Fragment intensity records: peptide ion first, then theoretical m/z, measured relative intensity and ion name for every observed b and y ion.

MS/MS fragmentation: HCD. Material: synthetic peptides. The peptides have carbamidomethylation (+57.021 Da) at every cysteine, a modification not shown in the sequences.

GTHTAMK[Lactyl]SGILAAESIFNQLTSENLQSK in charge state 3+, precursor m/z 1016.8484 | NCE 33
147.113 / 89 "y1+"; 159.076 / 29 "b2+"; 181.605 / 94 "y3++"; 234.145 / 55 "y2+"; 362.203 / 29 "y3+"; 468.220 / 33 "b5+"; 589.330 / 27 "y5+"; 799.377 / 40 "b7+"; 805.405 / 34 "y7+"; 906.453 / 100 "y8+"
943.430 / 40 "b9+"; 1019.537 / 58 "y9+"; 1056.514 / 99 "b10+"; 1169.598 / 31 "b11+"; 1240.635 / 60 "b12+"; 1261.638 / 32 "y11+"; 1408.707 / 68 "y12+"

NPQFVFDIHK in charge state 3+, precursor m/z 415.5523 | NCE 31
147.113 / 100 "y1+"; 199.132 / 14 "y3++"; 212.103 / 5 "b2+"; 256.645 / 6 "y4++"; 340.162 / 13 "b3+"; 379.713 / 1 "y6++"; 453.248 / 9 "y7++"; 487.230 / 9 "b4+"; 512.283 / 34 "y4+"; 517.277 / 1 "y8++"
565.803 / 11 "y9++"; 586.298 / 8 "b5+"; 659.351 / 36 "y5+"; 758.420 / 5 "y6+"; 905.488 / 9 "y7+"

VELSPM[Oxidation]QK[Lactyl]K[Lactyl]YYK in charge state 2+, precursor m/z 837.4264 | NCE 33
147.113 / 21 "y1+"; 229.118 / 100 "b2+"; 310.176 / 23 "y2+"; 342.202 / 13 "b3+"; 429.234 / 9 "b4+"; 473.239 / 15 "y3+"; 623.313 / 88 "y8++"; 666.829 / 6 "y9++"; 673.356 / 20 "y4+"; 873.472 / 19 "y5+"
1001.530 / 28 "y6+"; 1148.566 / 12 "y7+"; 1245.618 / 46 "y8+"; 1332.650 / 18 "y9+"; 1445.734 / 5 "y10+"

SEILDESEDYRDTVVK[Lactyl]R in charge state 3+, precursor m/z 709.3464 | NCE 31
175.119 / 26 "y1+"; 217.082 / 71 "b2+"; 330.166 / 28 "b3+"; 395.227 / 3 "y6++"; 473.277 / 5 "y7++"; 474.303 / 2 "y3+"; 554.809 / 15 "y8++"; 676.844 / 27 "y10++"; 687.320 / 3 "b6+"; 720.360 / 10 "y11++"
784.881 / 9 "y12++"; 789.446 / 100 "y6+"; 842.395 / 36 "y13++"; 898.937 / 54 "y14++"; 955.479 / 32 "y15++"

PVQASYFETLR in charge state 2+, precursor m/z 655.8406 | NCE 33
175.119 / 45 "y1+"; 197.128 / 25 "b2+"; 288.203 / 100 "y2+"; 325.187 / 19 "b3+"; 389.251 / 10 "y3+"; 396.224 / 6 "b4+"; 518.293 / 6 "y4+"; 665.362 / 18 "y5+"; 828.425 / 15 "y6+"; 915.457 / 41 "y7+"
986.494 / 53 "y8+"; 1114.553 / 77 "y9+"; 1213.621 / 17 "y10+"

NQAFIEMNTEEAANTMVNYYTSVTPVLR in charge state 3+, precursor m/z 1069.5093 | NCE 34
175.119 / 51 "y1+"; 243.109 / 78 "b2+"; 288.203 / 15 "y2+"; 314.146 / 100 "b3+"; 461.214 / 37 "b4+"; 484.324 / 71 "y4+"; 574.298 / 17 "b5+"; 585.372 / 57 "y5+"; 684.440 / 17 "y6+"; 703.341 / 13 "b6+"
771.472 / 43 "y7+"; 834.381 / 8 "b7+"; 872.520 / 74 "y8+"; 1035.583 / 70 "y9+"; 1079.528 / 5 "y19++"; 1198.647 / 31 "y10+"; 1312.690 / 53 "y11+"; 1411.758 / 28 "y12+"; 1542.798 / 7 "y13+"; 1643.846 / 6 "y14+"

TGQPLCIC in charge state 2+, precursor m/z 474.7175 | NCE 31
159.076 / 16 "b2+"; 179.048 / 100 "y1+"; 287.135 / 22 "b3+"; 292.133 / 23 "y2+"; 384.188 / 8 "b4+"; 452.163 / 14 "y3+"; 497.272 / 18 "b5+"; 565.247 / 1 "y4+"; 657.302 / 19 "b6+"; 662.300 / 21 "y5+"
770.387 / 8 "b7+"